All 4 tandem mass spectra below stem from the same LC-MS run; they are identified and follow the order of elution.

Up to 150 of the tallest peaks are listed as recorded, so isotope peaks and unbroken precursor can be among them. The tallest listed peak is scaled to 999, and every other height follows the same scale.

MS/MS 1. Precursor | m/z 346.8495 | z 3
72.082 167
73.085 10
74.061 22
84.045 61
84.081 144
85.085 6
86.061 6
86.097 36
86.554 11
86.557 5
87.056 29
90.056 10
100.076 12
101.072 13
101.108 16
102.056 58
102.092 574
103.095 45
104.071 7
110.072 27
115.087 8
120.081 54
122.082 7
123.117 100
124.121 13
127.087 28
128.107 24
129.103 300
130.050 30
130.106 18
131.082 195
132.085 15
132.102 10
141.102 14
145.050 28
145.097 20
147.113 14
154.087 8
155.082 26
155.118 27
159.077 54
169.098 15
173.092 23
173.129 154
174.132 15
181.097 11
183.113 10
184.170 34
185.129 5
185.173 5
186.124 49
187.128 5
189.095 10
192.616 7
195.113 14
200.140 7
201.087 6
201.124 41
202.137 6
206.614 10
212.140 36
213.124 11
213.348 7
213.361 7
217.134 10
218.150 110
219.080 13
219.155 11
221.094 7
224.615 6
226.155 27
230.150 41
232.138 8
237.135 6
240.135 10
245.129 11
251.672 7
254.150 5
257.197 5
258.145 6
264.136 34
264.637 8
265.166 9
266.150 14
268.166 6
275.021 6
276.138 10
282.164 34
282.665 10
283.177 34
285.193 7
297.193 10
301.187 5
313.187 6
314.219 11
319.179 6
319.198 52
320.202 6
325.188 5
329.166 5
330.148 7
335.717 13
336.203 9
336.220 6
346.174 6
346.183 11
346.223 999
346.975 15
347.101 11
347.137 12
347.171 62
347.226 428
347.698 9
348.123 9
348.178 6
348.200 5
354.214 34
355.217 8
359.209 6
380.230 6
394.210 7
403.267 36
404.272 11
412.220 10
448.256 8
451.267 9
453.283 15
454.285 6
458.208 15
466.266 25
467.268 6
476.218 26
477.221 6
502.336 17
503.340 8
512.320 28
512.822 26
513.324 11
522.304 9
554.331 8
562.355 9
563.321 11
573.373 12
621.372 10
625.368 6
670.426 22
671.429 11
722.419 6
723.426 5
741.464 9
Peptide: KM(ox)AEPFTKA
Match confidence: 90%
Formula: C46H75N11O14S | Cleavages seen: 6 of 8 | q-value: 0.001 | Measured neutral mass: 1037.527 Da
Explained peaks: T immonium (74.061) | E-H2O immonium (84.045) | K-NH3 immonium (84.081) | K-NH3 immonium isotope (85.085) | y1 (90.056) | a1 (101.108) | E immonium (102.056) | F immonium (120.081) | y2-H2O (200.140) | y2-NH3 (201.124) | b2-CH4SO (212.140) | y2 (218.150) | y2 isotope (219.155) | b2 (276.138) | y5++ (282.164) | y5++ isotope (282.665) | b3-CH4SO (283.177) | y3-H2O (301.187) | a3 (319.179) | y3 (319.198) | y3 isotope (320.202) | b3-H2O (329.166) | b3-NH3 (330.148) | b4-CH4SO (412.220) | y4-H2O (448.256) | b4-H2O (458.208) | y4 (466.266) | y4 isotope (467.268) | b4 (476.218) | b4 isotope (477.221) | y5 (563.321)

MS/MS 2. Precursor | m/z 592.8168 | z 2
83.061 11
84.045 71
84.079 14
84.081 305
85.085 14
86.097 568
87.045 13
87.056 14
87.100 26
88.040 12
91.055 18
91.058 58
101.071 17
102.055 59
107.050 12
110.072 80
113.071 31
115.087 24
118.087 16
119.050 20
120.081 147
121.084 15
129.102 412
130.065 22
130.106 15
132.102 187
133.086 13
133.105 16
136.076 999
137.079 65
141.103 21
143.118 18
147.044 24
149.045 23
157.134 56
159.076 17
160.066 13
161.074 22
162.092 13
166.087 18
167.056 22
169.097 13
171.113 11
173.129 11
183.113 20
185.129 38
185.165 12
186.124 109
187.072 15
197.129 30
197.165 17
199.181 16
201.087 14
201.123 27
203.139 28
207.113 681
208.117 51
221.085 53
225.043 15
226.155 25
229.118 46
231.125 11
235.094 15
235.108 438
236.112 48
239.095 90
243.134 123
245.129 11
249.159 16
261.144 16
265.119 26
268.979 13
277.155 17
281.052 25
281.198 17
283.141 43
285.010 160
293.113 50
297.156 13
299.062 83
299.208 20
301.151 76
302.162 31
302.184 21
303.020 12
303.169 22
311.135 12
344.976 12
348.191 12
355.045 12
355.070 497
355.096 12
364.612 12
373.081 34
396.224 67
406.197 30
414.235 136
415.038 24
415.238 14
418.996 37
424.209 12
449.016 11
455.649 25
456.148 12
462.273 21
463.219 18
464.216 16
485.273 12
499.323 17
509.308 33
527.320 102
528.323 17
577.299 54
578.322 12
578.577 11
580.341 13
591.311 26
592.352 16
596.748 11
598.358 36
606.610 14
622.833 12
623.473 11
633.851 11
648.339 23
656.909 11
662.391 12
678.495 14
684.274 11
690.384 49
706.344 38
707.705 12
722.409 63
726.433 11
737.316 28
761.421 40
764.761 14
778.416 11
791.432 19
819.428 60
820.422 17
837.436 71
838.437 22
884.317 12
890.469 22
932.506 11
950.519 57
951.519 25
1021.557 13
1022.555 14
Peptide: YALDGKIYEL
Match confidence: 99%
Formula: C56H85N11O17 | Cleavages seen: 8 of 9 | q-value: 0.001 | Measured neutral mass: 1183.619 Da
Explained peaks: E-H2O immonium (84.045) | K-NH3 immonium (84.081) | K-NH3 immonium isotope (85.085) | L/I immonium (86.097) | L/I immonium isotope (87.100) | D immonium (88.040) | E immonium (102.055) | y1 (132.102) | y1 isotope (133.105) | Y immonium (136.076) | Y immonium isotope (137.079) | AL-CO internal (157.134) | AL internal (185.129) | GK internal (186.124) | LD-CO internal (201.123) | a2 (207.113) | a2 isotope (208.117) | LD internal (229.118) | b2 (235.108) | b2 isotope (236.112) | y2-H2O (243.134) | IY-CO internal (249.159) | y2 (261.144) | YE-CO internal (265.119) | IY internal (277.155) | YE internal (293.113) | GKI internal (299.208) | DGK internal (301.151) | b3 (348.191) | y3-H2O (406.197) | LDGK internal (414.235) | LDGK internal isotope (415.238) | y3 (424.209) | GKIY internal (462.273) | b4 (463.219) | b6 (648.339) | y6 (722.409) | b7 (761.421) | y7-H2O (819.428) | y7 (837.436) | y7 isotope (838.437) | y8-H2O (932.506) | y8 (950.519) | y8 isotope (951.519) | y9 (1021.557) | y9 isotope (1022.555)

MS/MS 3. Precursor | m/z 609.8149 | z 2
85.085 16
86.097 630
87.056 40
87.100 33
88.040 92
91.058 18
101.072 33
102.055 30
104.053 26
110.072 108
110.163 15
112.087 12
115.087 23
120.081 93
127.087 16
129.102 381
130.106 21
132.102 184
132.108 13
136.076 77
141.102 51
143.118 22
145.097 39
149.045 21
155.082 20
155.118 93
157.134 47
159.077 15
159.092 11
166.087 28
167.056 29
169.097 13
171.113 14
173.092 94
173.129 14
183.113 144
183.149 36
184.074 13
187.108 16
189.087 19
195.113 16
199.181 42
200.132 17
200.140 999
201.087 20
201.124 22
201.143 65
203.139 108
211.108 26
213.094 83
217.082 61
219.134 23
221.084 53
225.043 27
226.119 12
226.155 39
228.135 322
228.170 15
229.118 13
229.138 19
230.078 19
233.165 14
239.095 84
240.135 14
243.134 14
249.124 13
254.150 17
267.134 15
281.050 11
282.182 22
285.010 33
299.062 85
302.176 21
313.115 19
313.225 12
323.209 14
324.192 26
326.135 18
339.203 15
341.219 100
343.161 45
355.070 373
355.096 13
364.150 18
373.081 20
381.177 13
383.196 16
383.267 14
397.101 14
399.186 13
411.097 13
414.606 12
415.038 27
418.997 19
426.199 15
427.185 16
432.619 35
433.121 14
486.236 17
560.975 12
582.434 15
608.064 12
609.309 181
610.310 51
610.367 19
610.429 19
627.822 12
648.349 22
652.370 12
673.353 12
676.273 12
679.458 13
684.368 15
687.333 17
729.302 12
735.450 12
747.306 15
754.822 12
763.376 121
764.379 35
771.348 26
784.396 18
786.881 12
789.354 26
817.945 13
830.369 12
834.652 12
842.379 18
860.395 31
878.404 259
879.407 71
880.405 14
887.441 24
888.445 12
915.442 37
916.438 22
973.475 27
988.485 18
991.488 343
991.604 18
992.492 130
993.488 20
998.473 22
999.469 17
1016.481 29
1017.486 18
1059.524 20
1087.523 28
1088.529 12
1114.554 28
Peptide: NLLDDRGMTAL
Match confidence: 99%
Formula: C50H87N15O18S | Cleavages seen: 8 of 10 | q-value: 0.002 | Measured neutral mass: 1217.615 Da
Explained peaks: L/I immonium (86.097) | a1 (87.056) | L/I immonium isotope (87.100) | D immonium (88.040) | M immonium (104.053) | R-NH3 immonium (112.087) | y1 (132.102) | TA-CO internal (145.097) | TA-H2O internal (155.082) | TA internal (173.092) | a2 (200.140) | LD-CO internal (201.124) | a2 isotope (201.143) | y2 (203.139) | b2-NH3 (211.108) | b2 (228.135) | LD internal (229.118) | b2 isotope (229.138) | a3 (313.225) | b3-H2O (323.209) | b3-NH3 (324.192) | b3 (341.219) | y6 (648.349) | y7 (763.376) | y7 isotope (764.379) | b7 (784.396) | y8-H2O (860.395) | y8 (878.404) | y8 isotope (879.407) | y8 2nd isotope (880.405) | a8 (887.441) | a8 isotope (888.445) | b8 (915.442) | b8 isotope (916.438) | y9-H2O (973.475) | a9 (988.485) | y9 (991.488) | y9 isotope (992.492) | y9 2nd isotope (993.488) | b9-H2O (998.473) | b9-H2O isotope (999.469) | b9 (1016.481) | b9 isotope (1017.486) | a10 (1059.524) | b10 (1087.523) | b10 isotope (1088.529)

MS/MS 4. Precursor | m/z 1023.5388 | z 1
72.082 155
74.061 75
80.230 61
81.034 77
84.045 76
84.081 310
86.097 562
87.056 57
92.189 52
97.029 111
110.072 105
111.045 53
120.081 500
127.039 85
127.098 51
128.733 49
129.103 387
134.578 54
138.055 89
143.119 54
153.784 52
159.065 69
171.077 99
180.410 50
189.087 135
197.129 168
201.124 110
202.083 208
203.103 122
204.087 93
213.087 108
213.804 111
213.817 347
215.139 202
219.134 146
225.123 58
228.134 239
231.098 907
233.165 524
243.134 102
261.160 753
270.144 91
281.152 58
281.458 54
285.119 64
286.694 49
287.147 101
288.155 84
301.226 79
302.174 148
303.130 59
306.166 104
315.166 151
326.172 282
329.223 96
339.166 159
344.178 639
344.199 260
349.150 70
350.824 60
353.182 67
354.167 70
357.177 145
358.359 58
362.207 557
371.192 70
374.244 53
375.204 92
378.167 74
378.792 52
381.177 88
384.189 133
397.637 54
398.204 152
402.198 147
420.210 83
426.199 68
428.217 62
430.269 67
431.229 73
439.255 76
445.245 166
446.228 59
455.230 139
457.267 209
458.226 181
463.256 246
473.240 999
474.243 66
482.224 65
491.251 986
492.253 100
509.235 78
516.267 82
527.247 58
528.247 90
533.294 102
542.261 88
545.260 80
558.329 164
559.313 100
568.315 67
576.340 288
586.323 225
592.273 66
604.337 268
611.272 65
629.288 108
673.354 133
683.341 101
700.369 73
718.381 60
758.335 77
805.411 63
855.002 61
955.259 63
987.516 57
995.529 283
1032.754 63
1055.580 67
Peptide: FLTEINSTV
Match confidence: 99%
Formula: C46H74N10O16 | Cleavages seen: 6 of 8 | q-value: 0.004 | Measured neutral mass: 1022.532 Da
Explained peaks: V immonium (72.082) | T immonium (74.061) | E-H2O immonium (84.045) | L/I immonium (86.097) | N immonium (87.056) | F immonium (120.081) | y2-H2O (201.124) | y2 (219.134) | a2 (233.165) | b2 (261.160) | NST-H2O internal (285.119) | y3-H2O (288.155) | NST internal (303.130) | y3 (306.166) | INS internal (315.166) | EIN-H2O internal (339.166) | EIN internal (357.177) | b3 (362.207) | y4-H2O (402.198) | y4 (420.210) | LTEI internal (457.267) | TEIN internal (458.226) | a4 (463.256) | b4-H2O (473.240) | b4-H2O isotope (474.243) | b4 (491.251) | b4 isotope (492.253) | y5-NH3 (516.267) | y5 (533.294) | a5 (576.340) | b5-H2O (586.323) | b5 (604.337) | b6-H2O (700.369) | b6 (718.381) | b7 (805.411)

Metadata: The analysed material came from Homo sapiens. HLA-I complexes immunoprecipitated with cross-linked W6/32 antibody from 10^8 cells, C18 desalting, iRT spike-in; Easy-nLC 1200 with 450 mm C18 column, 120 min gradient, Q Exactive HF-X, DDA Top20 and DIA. Keep in mind that nobody digested this sample with a protease before measuring it. Fragmentation: HCD.